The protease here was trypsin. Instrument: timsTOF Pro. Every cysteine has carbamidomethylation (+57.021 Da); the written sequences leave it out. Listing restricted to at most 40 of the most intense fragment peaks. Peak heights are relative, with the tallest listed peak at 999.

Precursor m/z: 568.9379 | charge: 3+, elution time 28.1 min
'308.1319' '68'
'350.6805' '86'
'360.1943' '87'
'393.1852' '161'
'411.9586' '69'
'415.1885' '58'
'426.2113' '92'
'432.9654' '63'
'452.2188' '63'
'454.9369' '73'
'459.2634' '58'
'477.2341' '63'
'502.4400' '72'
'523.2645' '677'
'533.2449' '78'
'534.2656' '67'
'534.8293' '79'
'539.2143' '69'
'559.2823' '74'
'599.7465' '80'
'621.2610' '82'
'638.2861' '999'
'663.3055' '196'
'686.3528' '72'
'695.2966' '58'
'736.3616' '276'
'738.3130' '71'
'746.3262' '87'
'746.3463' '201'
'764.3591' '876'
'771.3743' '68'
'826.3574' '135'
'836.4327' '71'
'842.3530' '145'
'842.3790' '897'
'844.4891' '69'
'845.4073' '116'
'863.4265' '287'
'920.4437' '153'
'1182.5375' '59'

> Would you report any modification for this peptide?
No.

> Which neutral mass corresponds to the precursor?
1703.792 Da, where the mass equals 3 times (m/z − 1.00728).

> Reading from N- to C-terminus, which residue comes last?
The residue is arginine (R).

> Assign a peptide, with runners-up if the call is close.
YDRVETVGFDYGQR (0.99)

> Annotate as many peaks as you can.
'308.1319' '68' ?
'350.6805' '86' ?
'360.1943' '87' y(3)
'393.1852' '161' y(6)²⁺
'411.9586' '69' ?
'415.1885' '58' ?
'426.2113' '92' ?
'432.9654' '63' ?
'452.2188' '63' b(8)-NH3²⁺
'454.9369' '73' ?
'459.2634' '58' ?
'477.2341' '63' ?
'502.4400' '72' ?
'523.2645' '677' y(4)
'533.2449' '78' ?
'534.2656' '67' b(4)
'534.8293' '79' ?
'539.2143' '69' ?
'559.2823' '74' ?
'599.7465' '80' ?
'621.2610' '82' y(5)-NH3
'638.2861' '999' y(5)
'663.3055' '196' b(5)
'686.3528' '72' ?
'695.2966' '58' ?
'736.3616' '276' a(6)
'738.3130' '71' ?
'746.3262' '87' ?
'746.3463' '201' b(6)-H2O
'764.3591' '876' b(6)
'771.3743' '68' y(13)²⁺
'826.3574' '135' ?
'836.4327' '71' ?
'842.3530' '145' ?
'842.3790' '897' y(7)
'844.4891' '69' ?
'845.4073' '116' b(7)-H2O
'863.4265' '287' b(7)
'920.4437' '153' b(8)
'1182.5375' '59' b(10)